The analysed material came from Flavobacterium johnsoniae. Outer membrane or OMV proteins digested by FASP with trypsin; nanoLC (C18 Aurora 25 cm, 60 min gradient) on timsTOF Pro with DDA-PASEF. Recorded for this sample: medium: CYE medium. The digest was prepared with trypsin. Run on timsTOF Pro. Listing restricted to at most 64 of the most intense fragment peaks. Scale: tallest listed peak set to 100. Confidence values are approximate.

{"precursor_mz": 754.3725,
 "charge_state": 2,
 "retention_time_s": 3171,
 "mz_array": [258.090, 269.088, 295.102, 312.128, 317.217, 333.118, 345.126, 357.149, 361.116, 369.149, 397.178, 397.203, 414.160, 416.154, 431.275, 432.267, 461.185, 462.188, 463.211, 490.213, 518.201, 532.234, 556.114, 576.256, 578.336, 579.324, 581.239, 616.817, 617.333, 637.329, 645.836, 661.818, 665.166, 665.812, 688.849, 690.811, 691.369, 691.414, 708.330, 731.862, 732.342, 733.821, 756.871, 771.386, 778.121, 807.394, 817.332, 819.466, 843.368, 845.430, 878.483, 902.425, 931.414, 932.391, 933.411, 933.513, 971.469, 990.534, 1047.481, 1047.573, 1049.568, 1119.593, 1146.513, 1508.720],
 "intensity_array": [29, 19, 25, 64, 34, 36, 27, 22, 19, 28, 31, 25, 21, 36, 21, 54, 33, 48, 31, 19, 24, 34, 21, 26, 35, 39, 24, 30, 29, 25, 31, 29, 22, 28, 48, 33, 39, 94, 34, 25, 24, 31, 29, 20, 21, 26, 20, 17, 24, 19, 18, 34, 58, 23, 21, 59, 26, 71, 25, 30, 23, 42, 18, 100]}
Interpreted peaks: 691.414 [y6+], 990.534 [y10+], 933.513 [y9+], 688.849 [y16++], 333.118 [b4+], 578.336 [y5+], 317.217 [y3+], 461.185 [b6+], 616.817 [y14++], 1047.573 [y11+], 258.090 [b3-H2O+], 518.201 [b7+], 817.332 [b11+], 819.466 [y7+]
Assignment: MSGGGAGGGGQIFNIGK
Reliability: 99%
Runners-up: none found
Mods: none; Calculated monoisotopic mass: 1506.7249 Da; Explained intensity: 27%; Bonds covered: 10 of 16; Protein match: ATP-dependent zinc metalloprotease FtsH (ftsH, A0A1J7BSN8); Protein positions: 159-175; Species: Flavobacterium johnsoniae; Measured neutral mass: 1506.730 Da; Stretches of unproven order: S2-G3, G5-A6, F13-N14, I15-K17